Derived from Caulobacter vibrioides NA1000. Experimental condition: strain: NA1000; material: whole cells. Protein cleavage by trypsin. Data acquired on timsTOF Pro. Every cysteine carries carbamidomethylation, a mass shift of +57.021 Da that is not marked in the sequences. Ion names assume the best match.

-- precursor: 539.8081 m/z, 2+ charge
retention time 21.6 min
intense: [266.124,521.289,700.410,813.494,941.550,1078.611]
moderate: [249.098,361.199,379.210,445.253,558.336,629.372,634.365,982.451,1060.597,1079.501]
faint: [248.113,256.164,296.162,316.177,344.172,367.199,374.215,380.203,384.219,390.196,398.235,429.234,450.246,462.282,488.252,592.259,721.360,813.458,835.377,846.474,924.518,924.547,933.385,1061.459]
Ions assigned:
374.215 → y(4)
445.253 → y(5) +A
558.336 → y(6) +L
629.372 → y(7) +A
700.410 → y(8) +A
813.494 → y(9) +I
941.550 → y(10) +Q
266.124 → b(2) +HQ
379.210 → b(3) +I
450.246 → b(4) +A
521.289 → b(5) +A
634.365 → b(6) +L
924.518 → y(10)-NH3
248.113 → b(2)-H2O
249.098 → b(2)-NH3
361.199 → b(3)-H2O
1078.611 → precursor
256.164 → internal-IAA
Best hit: HQIAALAAAGR
Assignment confidence: high, 99%
Next best: -
Modified residues: none; Formula: C46H79N17O13; Theoretical neutral mass: 1077.6043 Da; Matched intensity: 83%; Bonds covered: 7 of 10; Protein: Epoxide hydrolase (CCNA_01287, A0A0H3C661); Precursor neutral mass: 1077.602 Da; Order not fixed by the main ion series: A8-R11